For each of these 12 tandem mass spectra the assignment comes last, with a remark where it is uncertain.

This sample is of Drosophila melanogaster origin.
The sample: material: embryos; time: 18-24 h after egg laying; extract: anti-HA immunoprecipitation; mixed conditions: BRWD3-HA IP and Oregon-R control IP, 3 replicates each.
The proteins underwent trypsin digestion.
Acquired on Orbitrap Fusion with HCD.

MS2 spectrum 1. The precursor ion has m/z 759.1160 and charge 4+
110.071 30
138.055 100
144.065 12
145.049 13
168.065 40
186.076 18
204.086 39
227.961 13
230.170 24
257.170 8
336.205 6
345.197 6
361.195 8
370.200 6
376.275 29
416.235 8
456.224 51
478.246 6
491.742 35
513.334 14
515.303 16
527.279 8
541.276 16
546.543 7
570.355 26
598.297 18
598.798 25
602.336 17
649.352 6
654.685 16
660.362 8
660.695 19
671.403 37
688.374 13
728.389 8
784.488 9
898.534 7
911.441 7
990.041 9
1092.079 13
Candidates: not identified
Precursor neutral mass: 3032.435 Da

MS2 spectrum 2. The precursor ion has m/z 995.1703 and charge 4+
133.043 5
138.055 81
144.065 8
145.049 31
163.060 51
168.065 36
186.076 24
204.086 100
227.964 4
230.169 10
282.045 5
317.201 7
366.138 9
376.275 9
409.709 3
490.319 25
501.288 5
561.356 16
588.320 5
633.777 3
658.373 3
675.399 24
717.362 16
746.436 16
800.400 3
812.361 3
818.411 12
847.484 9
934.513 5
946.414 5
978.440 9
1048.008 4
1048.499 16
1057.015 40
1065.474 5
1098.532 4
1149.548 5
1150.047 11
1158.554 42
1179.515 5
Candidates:
1. (tmt)-SPSSETC(cam)SN(HexNAc2Hex9)STANANK(tmt) [90%]
Intensity explained: 79%
Protein's organism: Drosophila melanogaster
Precursor neutral mass: 3976.652 Da
Peak identities: 376.275 = y1, 490.319 = y2, 561.356 = y3, 675.399 = y4, 746.436 = y5, 847.484 = y6, 934.513 = y7, 317.201 = b1, 501.288 = b3, 588.320 = b4, 717.362 = b5, 818.411 = b6, 978.440 = b7, 1065.474 = b8, 1179.515 = b9, 658.373 = y4-NH3, 800.400 = b6-H2O, 138.055 = HexNAc fragment oxonium, 144.065 = HexNAc fragment oxonium, 168.065 = HexNAc-2H2O oxonium, 186.076 = HexNAc-H2O oxonium, 204.086 = HexNAc oxonium, 366.138 = HexHexNAc oxonium, 1057.015 = Y0^2, 1158.554 = Y1^2, 133.043 = immonium C(cam), 230.169 = cleaved tag

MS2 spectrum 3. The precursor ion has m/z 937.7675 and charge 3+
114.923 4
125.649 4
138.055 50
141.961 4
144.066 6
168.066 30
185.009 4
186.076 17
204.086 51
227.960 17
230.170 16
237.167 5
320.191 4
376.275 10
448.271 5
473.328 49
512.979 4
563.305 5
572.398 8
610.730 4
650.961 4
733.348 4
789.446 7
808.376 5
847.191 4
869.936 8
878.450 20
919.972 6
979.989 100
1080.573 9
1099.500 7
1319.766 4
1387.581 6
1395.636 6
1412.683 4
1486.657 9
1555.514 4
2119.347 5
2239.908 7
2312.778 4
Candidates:
1. (tmt)-NC(cam)TAGYAGC(cam)VPK(tmt) plus an N-glycan near 1054 Da; its composition is open, taking the precursor as the M+1 isotope peak [90%]
Precursor neutral mass: 2810.281 Da
Peak identities: 376.275 = y1, 473.328 = y2, 237.167 = y2^2, 572.398 = y3, 789.446 = y5, 1080.573 = y8, 1412.683 = y11, 733.348 = b5, 138.055 = HexNAc fragment oxonium, 144.066 = HexNAc fragment oxonium, 168.066 = HexNAc-2H2O oxonium, 186.076 = HexNAc-H2O oxonium, 204.086 = HexNAc oxonium, 878.450 = Y0^2, 979.989 = Y1^2, 230.170 = cleaved tag

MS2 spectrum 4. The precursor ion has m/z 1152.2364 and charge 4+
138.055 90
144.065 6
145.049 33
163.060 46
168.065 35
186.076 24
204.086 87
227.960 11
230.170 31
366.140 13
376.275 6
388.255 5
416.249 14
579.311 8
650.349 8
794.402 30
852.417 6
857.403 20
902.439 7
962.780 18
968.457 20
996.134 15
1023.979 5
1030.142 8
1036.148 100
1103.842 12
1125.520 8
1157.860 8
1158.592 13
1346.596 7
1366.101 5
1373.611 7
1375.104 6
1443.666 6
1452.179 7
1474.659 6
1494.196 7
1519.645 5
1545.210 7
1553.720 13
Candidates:
1. (tmt)-WYYDN(HexNAc2Hex8)ETDIC(cam)RPFTYGGC(cam)K(tmt) [90%]
Intensity explained: 72%
Protein's organism: Drosophila melanogaster
Precursor neutral mass: 4604.916 Da
Peak identities: 376.275 = y1, 650.349 = y4, 794.402 = y11^2, 902.439 = y13^2, 1023.979 = y15^2, 416.249 = b1, 579.311 = b2, 857.403 = b4, 388.255 = a1, 138.055 = HexNAc fragment oxonium, 144.065 = HexNAc fragment oxonium, 168.065 = HexNAc-2H2O oxonium, 186.076 = HexNAc-H2O oxonium, 204.086 = HexNAc oxonium, 366.140 = HexHexNAc oxonium, 968.457 = Y0^3, 1036.148 = Y1^3, 1103.842 = Y2^3, 1157.860 = Y3^3, 1452.179 = Y0^2, 1553.720 = Y1^2, 230.170 = cleaved tag

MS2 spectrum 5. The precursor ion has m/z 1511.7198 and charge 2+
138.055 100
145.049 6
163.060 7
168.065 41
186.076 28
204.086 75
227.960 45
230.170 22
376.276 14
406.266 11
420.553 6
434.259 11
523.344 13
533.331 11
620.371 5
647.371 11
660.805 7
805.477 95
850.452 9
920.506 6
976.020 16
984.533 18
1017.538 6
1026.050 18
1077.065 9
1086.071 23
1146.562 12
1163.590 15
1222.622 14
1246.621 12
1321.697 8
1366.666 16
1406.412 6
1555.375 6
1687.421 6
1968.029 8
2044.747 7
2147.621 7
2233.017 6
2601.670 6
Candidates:
1. (tmt)-GFVN(HexNAc2Hex4)VTSNDPNAFK(tmt) [90%]
Intensity explained: 71%
Protein's organism: Drosophila melanogaster
Precursor neutral mass: 3021.425 Da
Peak identities: 376.276 = y1, 523.344 = y2, 805.477 = y5, 920.506 = y6, 1222.622 = y9, 1321.697 = y10, 434.259 = b2, 533.331 = b3, 647.371 = b4, 1163.590 = b9, 1146.562 = b9-NH3, 406.266 = a2, 138.055 = HexNAc fragment oxonium, 168.065 = HexNAc-2H2O oxonium, 186.076 = HexNAc-H2O oxonium, 204.086 = HexNAc oxonium, 984.533 = Y0^2, 1086.071 = Y1^2, 230.170 = cleaved tag

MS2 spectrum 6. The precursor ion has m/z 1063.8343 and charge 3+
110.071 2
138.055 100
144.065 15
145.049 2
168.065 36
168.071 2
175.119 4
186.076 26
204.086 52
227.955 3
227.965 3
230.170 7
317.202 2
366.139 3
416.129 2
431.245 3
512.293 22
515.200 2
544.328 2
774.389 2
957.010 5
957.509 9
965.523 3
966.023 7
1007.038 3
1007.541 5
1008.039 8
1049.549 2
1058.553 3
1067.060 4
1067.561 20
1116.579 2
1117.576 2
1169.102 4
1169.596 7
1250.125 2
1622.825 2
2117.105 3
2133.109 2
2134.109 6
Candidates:
1. (tmt)-SNLGN(HexNAc3Hex4)VSALAFDHLSR picked at isotope +2 [90%]
Intensity explained: 83%
Precursor neutral mass: 3188.481 Da (M+2 peak)
Peak identities: 175.119 = y1, 512.293 = y4, 774.389 = y6, 1116.579 = y10, 317.202 = b1, 431.245 = b2, 544.328 = b3, 138.055 = HexNAc fragment oxonium, 144.065 = HexNAc fragment oxonium, 168.065 = HexNAc-2H2O oxonium, 186.076 = HexNAc-H2O oxonium, 204.086 = HexNAc oxonium, 366.139 = HexHexNAc oxonium, 965.523 = Y0^2, 1067.060 = Y1^2, 2133.109 = Y1, 110.071 = immonium H, 230.170 = cleaved tag, 966.023 = Y0^2 isotope, 1067.561 = Y1^2 isotope, 1117.576 = y10 isotope, 2134.109 = Y1 isotope

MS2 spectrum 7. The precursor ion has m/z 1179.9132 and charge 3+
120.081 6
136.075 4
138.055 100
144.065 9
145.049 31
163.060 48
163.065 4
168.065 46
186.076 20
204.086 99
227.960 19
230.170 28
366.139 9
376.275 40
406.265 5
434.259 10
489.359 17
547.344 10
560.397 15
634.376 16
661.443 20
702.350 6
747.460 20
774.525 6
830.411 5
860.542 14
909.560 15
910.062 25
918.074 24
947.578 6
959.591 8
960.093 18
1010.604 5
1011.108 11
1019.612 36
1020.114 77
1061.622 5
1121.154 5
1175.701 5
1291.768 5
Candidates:
1. (tmt)-GFLSILSN(HexNAc2Hex8)LTAIK(tmt) [90%]
Intensity explained: 76%
Protein's organism: Drosophila melanogaster
Precursor neutral mass: 3536.718 Da
Peak identities: 376.275 = y1, 489.359 = y2, 560.397 = y3, 661.443 = y4, 774.525 = y5, 434.259 = b2, 547.344 = b3, 634.376 = b4, 747.460 = b5, 860.542 = b6, 947.578 = b7, 1061.622 = b8, 406.265 = a2, 138.055 = HexNAc fragment oxonium, 144.065 = HexNAc fragment oxonium, 168.065 = HexNAc-2H2O oxonium, 186.076 = HexNAc-H2O oxonium, 204.086 = HexNAc oxonium, 366.139 = HexHexNAc oxonium, 918.074 = Y0^2, 1019.612 = Y1^2, 1121.154 = Y2^2, 120.081 = immonium F, 230.170 = cleaved tag, 1020.114 = Y1^2 isotope

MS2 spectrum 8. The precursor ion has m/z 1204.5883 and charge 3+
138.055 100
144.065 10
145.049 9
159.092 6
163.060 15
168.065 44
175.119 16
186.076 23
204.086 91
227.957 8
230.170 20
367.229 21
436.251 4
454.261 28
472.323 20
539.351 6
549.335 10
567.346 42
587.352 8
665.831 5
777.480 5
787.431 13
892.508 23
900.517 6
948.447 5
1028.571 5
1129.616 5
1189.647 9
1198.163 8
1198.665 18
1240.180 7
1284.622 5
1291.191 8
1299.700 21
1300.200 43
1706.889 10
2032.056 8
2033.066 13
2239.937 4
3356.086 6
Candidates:
1. (tmt)-HSLPIDLN(HexNAc2Hex5)FTQLAEDALLR [90%]
Intensity explained: 83%
Protein's organism: Drosophila melanogaster
Precursor neutral mass: 3610.743 Da
Peak identities: 175.119 = y1, 472.323 = y4, 587.352 = y5, 787.431 = y7, 900.517 = y8, 1028.571 = y9, 1129.616 = y10, 367.229 = b1, 454.261 = b2, 567.346 = b3, 777.480 = b5, 892.508 = b6, 436.251 = b2-H2O, 549.335 = b3-H2O, 539.351 = a3, 138.055 = HexNAc fragment oxonium, 144.065 = HexNAc fragment oxonium, 168.065 = HexNAc-2H2O oxonium, 186.076 = HexNAc-H2O oxonium, 204.086 = HexNAc oxonium, 1198.163 = Y0^2, 1299.700 = Y1^2, 230.170 = cleaved tag, 1198.665 = Y0^2 isotope, 1300.200 = Y1^2 isotope

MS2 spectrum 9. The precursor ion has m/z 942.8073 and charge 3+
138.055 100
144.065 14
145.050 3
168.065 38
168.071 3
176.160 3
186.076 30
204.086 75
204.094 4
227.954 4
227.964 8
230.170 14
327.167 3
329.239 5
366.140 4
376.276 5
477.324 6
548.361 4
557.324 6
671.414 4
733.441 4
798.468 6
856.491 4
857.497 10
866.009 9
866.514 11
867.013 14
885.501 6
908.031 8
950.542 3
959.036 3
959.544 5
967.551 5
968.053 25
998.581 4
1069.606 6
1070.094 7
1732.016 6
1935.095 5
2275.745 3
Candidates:
1. (tmt)-VNNLQSIAN(HexNAc3Hex3)ATK(tmt) [90%]
Intensity explained: 75%
Protein's organism: Drosophila melanogaster
Precursor neutral mass: 2825.400 Da
Peak identities: 376.276 = y1, 477.324 = y2, 548.361 = y3, 733.441 = y5, 329.239 = b1, 557.324 = b3, 798.468 = b5, 885.501 = b6, 998.581 = b7, 138.055 = HexNAc fragment oxonium, 144.065 = HexNAc fragment oxonium, 168.065 = HexNAc-2H2O oxonium, 186.076 = HexNAc-H2O oxonium, 204.086 = HexNAc oxonium, 366.140 = HexHexNAc oxonium, 866.009 = Y0^2, 967.551 = Y1^2, 230.170 = cleaved tag, 866.514 = Y0^2 isotope, 867.013 = Y0^2 2nd isotope

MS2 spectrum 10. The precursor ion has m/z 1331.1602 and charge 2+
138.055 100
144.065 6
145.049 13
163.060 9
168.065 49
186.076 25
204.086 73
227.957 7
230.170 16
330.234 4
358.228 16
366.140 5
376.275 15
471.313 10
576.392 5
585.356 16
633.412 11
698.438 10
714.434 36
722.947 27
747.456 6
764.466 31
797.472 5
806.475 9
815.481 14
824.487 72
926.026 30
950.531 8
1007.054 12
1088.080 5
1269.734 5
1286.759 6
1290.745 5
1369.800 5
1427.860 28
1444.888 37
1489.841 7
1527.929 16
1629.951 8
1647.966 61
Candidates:
1. (tmt)-QLNIN(HexNAc2Hex5)GSLK(tmt) [90%]
Intensity explained: 74%
Protein's organism: Drosophila melanogaster
Precursor neutral mass: 2660.306 Da
Peak identities: 376.275 = y1, 576.392 = y3, 633.412 = y4, 747.456 = y5, 358.228 = b1, 471.313 = b2, 585.356 = b3, 698.438 = b4, 330.234 = a1, 138.055 = HexNAc fragment oxonium, 144.065 = HexNAc fragment oxonium, 168.065 = HexNAc-2H2O oxonium, 186.076 = HexNAc-H2O oxonium, 204.086 = HexNAc oxonium, 366.140 = HexHexNAc oxonium, 722.947 = Y0^2, 824.487 = Y1^2, 926.026 = Y2^2, 1007.054 = Y3^2, 1088.080 = Y4^2, 1444.888 = Y0, 1647.966 = Y1, 230.170 = cleaved tag

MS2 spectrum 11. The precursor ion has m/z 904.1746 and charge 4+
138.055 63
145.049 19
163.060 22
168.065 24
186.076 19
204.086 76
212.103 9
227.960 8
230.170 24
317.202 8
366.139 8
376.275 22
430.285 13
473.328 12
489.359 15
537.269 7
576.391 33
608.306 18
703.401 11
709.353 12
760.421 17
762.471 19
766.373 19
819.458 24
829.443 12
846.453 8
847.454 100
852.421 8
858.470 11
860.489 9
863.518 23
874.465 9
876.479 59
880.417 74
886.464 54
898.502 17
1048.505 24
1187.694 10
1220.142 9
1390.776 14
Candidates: unassigned
Precursor neutral mass: 3612.669 Da

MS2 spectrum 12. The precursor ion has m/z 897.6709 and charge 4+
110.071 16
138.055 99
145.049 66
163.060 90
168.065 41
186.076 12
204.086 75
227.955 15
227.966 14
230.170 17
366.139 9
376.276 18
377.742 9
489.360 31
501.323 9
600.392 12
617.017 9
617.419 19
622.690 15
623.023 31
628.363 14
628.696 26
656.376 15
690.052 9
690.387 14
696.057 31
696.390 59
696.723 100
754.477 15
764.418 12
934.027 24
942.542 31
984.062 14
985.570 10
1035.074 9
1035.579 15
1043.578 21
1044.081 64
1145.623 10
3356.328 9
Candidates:
1. (tmt)-ISAVNN(HexNAc2Hex8)ATEHQLK(tmt) picked at isotope +2 [90%]
Intensity explained: 63%
Precursor neutral mass: 3586.654 Da (M+2 peak)
Peak identities: 376.276 = y1, 489.360 = y2, 617.419 = y3, 754.477 = y4, 377.742 = y4^2, 501.323 = b3, 600.392 = b4, 138.055 = HexNAc fragment oxonium, 168.065 = HexNAc-2H2O oxonium, 186.076 = HexNAc-H2O oxonium, 204.086 = HexNAc oxonium, 366.139 = HexHexNAc oxonium, 628.363 = Y0^3, 696.057 = Y1^3, 1043.578 = Y1^2, 110.071 = immonium H, 230.170 = cleaved tag, 628.696 = Y0^3 isotope, 696.390 = Y1^3 isotope, 696.723 = Y1^3 2nd isotope, 1044.081 = Y1^2 isotope